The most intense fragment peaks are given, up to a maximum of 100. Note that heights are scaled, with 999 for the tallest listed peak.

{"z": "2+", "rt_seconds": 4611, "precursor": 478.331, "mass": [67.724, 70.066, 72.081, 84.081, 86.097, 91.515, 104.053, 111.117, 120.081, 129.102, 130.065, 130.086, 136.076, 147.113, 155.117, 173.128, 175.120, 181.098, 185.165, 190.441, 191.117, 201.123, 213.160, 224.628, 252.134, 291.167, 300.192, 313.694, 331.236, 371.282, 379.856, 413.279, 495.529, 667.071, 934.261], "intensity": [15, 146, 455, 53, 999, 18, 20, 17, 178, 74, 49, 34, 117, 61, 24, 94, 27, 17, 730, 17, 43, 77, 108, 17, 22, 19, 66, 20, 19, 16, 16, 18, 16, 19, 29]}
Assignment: VISIVLLAK (0.95)
Calculated monoisotopic mass: 954.6478 Da | Intensity explained: 74% | Neutral mass: 954.647 Da
Interpreted peaks:
imm V: 72.081
imm K-NH3: 84.081
imm L/I: 86.097
y1-H2O: 129.102
y1-NH3: 130.086
y1: 147.113
a2: 185.165
y2-NH3: 201.123
b2: 213.160
b3: 300.192
y3: 331.236
b4: 413.279

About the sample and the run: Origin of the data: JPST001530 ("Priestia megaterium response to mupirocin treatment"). Source species: Priestia megaterium NBRC 15308 = ATCC 14581. Sample conditions: strain: NBRC 15308 (ATCC 14581). Proteins were subjected to digestion with trypsin. Instrument: Q Exactive.